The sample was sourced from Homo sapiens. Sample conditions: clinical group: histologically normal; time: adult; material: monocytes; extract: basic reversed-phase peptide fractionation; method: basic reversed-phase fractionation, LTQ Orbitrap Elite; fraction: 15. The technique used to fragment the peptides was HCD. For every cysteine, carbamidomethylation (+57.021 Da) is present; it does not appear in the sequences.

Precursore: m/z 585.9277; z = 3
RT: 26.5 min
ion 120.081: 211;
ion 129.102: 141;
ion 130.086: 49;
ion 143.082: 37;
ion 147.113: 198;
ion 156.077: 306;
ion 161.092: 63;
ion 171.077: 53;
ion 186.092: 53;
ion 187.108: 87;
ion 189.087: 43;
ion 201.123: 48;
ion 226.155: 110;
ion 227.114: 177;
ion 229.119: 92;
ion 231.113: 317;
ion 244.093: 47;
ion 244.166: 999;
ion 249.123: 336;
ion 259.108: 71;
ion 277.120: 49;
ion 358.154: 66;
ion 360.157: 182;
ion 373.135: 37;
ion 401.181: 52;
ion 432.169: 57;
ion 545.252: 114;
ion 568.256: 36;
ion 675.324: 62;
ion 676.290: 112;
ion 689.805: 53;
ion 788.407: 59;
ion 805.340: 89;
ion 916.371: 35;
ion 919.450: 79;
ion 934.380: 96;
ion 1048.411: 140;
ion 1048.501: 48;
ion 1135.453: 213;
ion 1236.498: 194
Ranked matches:
  EFTSNEEMLCRDPK, probability 99%
Modified residues: only the fixed ones
Molecular formula: C72H114N20O27S2
Precursor error: +0.5 ppm
Bond coverage: 8 of 13
Protein match: PML-RARA-regulated adapter molecule 1 (PRAM1, Q96QH2)
Position in protein: 620-633
Ions assigned:
  120.08 Imm-F
  129.10 y1-18
  130.09 y1-17
  147.11 y1
  161.09 internal TS-28
  171.08 internal TS-18
  189.09 internal TS
  226.16 y2-18
  244.09 internal NE
  244.17 y2
  249.12 a2
  259.11 b2-18
  277.12 b2
  360.16 b3-18
  373.14 internal NEE
  432.17 internal CRD
  545.25 internal LCRD
  675.32 y5
  689.81 y11^2+
  788.41 y6
  805.34 b13^2+
  919.45 y7
  1048.50 y8